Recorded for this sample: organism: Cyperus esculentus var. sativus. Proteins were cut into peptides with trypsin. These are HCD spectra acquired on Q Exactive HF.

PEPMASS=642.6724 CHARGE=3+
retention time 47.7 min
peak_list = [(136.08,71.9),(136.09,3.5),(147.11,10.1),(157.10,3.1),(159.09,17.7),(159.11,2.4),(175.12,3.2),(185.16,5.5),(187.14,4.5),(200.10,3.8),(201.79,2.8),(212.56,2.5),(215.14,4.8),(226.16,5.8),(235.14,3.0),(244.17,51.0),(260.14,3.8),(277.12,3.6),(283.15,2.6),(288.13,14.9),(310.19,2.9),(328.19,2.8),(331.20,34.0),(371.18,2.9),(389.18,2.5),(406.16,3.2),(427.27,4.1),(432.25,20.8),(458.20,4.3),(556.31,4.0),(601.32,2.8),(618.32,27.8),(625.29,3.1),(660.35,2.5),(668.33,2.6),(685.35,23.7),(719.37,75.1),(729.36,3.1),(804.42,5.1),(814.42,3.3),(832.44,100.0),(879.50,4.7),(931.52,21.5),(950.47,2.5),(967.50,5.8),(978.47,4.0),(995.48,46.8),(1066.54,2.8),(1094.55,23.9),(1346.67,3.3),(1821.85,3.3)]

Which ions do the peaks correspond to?
147.11 (y1 +K); 244.17 (y2 +P); 331.20 (y3 +S); 432.25 (y4 +T); 618.32 (y5 +W); 719.37 (y6 +T); 931.52 (y8 +VI); 328.19 (b3 +KAQ); 427.27 (b4 +V); 556.31 (b5 +E); 685.35 (b6 +E); 995.48 (b8 +FY); 1094.55 (b9 +V); 226.16 (y2-H2O); 157.10 (y3-H2O(2+)); 310.19 (b3-H2O); 668.33 (b6-NH3); 187.14 (int IT-CO); 200.10 (int AQ); 215.14 (int IT); 260.14 (int TW-CO); 277.12 (int EF); 288.13 (int TW); 389.18 (int TWT); 406.16 (int EEF); 136.08 (Y immonium); 159.09 (W immonium)

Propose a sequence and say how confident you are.
KAQVEEFYVITWTSPK (0.99)

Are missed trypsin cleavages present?
The sequence shows 1: after K1.